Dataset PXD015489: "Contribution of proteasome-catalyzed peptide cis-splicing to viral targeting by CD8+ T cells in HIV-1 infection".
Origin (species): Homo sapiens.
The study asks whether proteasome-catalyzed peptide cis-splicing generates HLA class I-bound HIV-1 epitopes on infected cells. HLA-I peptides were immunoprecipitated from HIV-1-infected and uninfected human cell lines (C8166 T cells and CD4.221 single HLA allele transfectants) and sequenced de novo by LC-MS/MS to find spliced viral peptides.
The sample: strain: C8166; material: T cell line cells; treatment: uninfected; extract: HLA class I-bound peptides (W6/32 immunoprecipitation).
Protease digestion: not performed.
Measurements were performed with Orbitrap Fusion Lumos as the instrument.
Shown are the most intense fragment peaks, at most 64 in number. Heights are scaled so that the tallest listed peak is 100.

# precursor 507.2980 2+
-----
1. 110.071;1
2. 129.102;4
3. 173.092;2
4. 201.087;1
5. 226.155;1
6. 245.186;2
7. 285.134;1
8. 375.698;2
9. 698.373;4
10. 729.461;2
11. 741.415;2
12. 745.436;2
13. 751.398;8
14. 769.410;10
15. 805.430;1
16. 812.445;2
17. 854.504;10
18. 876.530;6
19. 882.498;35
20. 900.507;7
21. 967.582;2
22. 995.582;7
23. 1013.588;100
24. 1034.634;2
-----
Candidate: HFREKALL
Certainty: 99%
Modifications: none
Chemical formula: C47H76N14O11
Theoretical neutral mass: 1012.5818 Da
Precursor mass error: -0.3 ppm
Bonds covered: 5 of 7
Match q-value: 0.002
From protein: Rho family-interacting cell polarization regulator 2 (RIPOR2, Q9Y4F9)
Protein's organism: Homo sapiens
Peak assignments:
- 110.071: imm H
- 245.186: y2
- 285.134: b2
- 698.373: b5
- 729.461: y6
- 741.415: a6
- 751.398: b6-18
- 769.410: b6
- 854.504: a7
- 876.530: y7
- 882.498: b7
- 1013.588: p